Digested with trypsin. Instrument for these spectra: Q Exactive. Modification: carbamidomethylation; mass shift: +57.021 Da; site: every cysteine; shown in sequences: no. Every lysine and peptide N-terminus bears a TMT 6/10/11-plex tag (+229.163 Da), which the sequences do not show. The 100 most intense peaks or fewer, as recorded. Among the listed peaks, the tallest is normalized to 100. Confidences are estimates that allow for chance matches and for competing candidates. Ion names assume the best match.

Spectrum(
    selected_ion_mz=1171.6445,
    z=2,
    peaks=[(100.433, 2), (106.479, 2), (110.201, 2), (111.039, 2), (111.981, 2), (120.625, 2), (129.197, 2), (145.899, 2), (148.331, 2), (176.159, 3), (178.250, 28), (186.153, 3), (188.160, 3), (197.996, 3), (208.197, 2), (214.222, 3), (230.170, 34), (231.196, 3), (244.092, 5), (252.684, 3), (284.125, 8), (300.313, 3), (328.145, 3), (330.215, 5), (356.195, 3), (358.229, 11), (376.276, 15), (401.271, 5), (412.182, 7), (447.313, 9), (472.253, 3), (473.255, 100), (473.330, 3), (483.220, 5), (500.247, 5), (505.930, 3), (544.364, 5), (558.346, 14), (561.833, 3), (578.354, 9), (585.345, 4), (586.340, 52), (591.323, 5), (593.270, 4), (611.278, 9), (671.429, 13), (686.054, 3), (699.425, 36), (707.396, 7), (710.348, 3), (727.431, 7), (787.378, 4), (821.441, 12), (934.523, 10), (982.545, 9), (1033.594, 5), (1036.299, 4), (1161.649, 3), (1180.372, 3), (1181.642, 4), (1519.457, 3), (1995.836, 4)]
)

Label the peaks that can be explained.
230.170  cleaved tag
244.092  internal-DQ
284.125  internal-PAD
358.229  b1
376.276  y1
412.182  internal-PADQ
447.313  y2
473.255  b2
483.220  internal-PADQA
558.346  a3
578.354  y3
586.340  b3
611.278  internal-PADQAQ
671.429  a4
699.425  b4
707.396  y4
821.441  y5
934.523  y6
982.545  b7
1033.594  y7
1161.649  y8
1181.642  b9

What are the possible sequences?
QDLLPADQAQVLNEMAK [99%]